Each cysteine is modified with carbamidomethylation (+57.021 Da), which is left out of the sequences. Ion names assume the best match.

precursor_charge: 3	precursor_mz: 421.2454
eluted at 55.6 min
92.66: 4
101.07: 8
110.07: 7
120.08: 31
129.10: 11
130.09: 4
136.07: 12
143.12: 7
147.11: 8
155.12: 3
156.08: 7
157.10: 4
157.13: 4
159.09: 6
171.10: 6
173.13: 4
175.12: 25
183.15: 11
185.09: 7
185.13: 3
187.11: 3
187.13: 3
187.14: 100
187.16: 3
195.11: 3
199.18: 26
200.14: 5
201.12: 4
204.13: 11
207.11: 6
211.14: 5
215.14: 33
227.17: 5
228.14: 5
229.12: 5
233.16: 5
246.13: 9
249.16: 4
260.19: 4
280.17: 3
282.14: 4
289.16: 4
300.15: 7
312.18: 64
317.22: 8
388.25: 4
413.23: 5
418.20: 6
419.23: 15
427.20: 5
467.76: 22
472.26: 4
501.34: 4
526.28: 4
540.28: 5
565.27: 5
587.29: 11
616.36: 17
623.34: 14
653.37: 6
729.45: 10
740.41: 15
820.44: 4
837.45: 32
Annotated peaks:
175.12  y1 +R
312.18  y2 +H
427.20  y3 +D
540.28  y4 +L
653.37  y5 +L
740.41  y6 +S
837.45  y7 +P
419.23  y7 2+
467.76  y8 2+ +P
215.14  b2 +TL
820.44  y7-NH3
187.14  a2
157.10  internal-PS-CO
173.13  internal-SL-CO
183.15  internal-LP-CO
185.09  internal-PS
195.11  internal-PP
199.18  internal-LL-CO
201.12  internal-SL
211.14  internal-LP
227.17  internal-LL
229.12  internal-LD
282.14  internal-PPS
526.28  internal-PSLLD
623.34  internal-PPSLLD
110.07  imm H
Sequence: TLLPPSLLDHR - 0.99
Molecular formula: C57H96N16O16 | Monoisotopic mass: 1260.7190 Da | Cleavages seen: 9 of 10 | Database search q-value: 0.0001 | Species: Homo sapiens | Neutral mass: 1260.714 Da | Specificity: one end was not made by the enzyme

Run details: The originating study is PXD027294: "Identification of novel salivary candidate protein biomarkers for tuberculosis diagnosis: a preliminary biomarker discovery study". The analysed material came from Homo sapiens. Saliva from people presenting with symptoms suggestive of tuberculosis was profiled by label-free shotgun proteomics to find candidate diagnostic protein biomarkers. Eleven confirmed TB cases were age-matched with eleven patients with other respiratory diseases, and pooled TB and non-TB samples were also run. Experimental condition: material: saliva. Digestion was done with trypsin. MS/MS on Q Exactive, fragmentation by HCD.